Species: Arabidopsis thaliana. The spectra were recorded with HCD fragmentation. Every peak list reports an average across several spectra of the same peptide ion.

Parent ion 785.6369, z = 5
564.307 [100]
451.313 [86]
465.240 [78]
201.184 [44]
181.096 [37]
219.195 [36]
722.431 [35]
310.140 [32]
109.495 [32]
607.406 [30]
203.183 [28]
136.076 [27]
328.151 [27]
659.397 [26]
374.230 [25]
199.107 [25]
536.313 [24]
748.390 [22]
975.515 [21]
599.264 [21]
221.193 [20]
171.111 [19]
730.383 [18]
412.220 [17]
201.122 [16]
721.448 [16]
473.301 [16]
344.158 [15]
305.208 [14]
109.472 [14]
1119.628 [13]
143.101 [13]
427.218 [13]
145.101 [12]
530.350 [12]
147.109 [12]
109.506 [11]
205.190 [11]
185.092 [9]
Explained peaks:
b2: 564.307
y1: 451.313
b1: 465.240
int(PT-H2O): 181.096
int(EPT-H2O): 310.140
y3: 607.406
imm(Y): 136.076
int(EPT): 328.151
int(PK[+304.2054]E): 659.397
int(PT): 199.107
a2: 536.313
b4: 748.390
b6: 975.515
int(PTEVGD): 599.264
int(LG): 171.111
b4-H2O: 730.383
int(PSLN): 412.220
int(SL): 201.122
y4: 721.448
whole tag: 305.208
int(VPTE): 427.218
int(PK[+304.2054]): 530.350
int(PS): 185.092
Plausible peptides: {"[+304.2054]-C[+57.0215]VPSLNLGDIPK[+304.2054]EPTYVPTEVGDINGVK[+304.2054]": "good, 90%"}
Chemical formula: C154[13C]21H287N42[15N]3O53S | Theoretical neutral mass: 3923.1482 Da | Matched intensity: 67% | Bond coverage: 7 of 27 | Protein: Presequence protease 1, chloroplastic/mitochondrial (PREP1, Q9LJL3) | Protein positions: 621-648 | Taxon: Arabidopsis thaliana